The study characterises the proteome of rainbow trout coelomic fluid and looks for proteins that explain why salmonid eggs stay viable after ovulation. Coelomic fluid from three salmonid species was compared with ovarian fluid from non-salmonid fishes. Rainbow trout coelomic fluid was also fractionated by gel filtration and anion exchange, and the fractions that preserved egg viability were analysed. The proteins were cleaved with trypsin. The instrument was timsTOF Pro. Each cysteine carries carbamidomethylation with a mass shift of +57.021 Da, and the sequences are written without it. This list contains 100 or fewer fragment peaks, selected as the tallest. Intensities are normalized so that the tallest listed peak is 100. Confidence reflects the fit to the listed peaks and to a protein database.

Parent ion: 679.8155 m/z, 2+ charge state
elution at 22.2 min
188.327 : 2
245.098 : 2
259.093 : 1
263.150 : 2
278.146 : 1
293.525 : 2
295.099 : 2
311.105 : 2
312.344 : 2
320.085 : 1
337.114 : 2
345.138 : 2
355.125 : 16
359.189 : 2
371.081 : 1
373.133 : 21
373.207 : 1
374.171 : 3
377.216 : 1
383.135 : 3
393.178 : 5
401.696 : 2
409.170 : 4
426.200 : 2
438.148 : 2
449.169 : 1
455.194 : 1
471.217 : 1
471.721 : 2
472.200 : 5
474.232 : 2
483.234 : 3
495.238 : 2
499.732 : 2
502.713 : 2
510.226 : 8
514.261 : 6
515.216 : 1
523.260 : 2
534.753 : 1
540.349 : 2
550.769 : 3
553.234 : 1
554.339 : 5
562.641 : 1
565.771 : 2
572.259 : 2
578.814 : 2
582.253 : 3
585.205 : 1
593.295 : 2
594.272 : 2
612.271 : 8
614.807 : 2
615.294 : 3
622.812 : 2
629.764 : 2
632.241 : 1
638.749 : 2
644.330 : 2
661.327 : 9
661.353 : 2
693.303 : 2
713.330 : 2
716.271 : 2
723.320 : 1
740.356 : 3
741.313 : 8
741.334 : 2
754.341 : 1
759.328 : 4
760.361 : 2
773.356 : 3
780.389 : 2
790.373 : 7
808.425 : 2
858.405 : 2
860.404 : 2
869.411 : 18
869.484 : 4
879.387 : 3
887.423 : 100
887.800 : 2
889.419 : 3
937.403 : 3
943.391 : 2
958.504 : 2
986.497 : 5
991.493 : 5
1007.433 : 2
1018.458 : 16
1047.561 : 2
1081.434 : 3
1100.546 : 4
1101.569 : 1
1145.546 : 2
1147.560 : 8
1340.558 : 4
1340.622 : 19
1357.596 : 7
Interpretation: EENVPEFHTEK (almost certain, 99%)
PTMs: none
Formula: C59H87N15O22
Monoisotopic mass: 1357.6150 Da
Mass error: +1.1 ppm
Share of listed intensity explained: 47%
Bonds covered: 7 of 10
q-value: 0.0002
Order not fixed by the main ion series: H8-K11
Ions assigned: [(259.093, "b2"), (345.138, "a3"), (355.125, "b3-H2O"), (359.189, "y3-H2O"), (373.133, "b3"), (374.171, "internal PEF"), (472.200, "b4"), (514.261, "y4"), (550.769, "y9++"), (615.294, "y10++"), (661.327, "y5"), (773.356, "y6-NH3"), (790.373, "y6"), (869.411, "y7-H2O"), (887.423, "y7"), (986.497, "y8"), (1100.546, "y9")]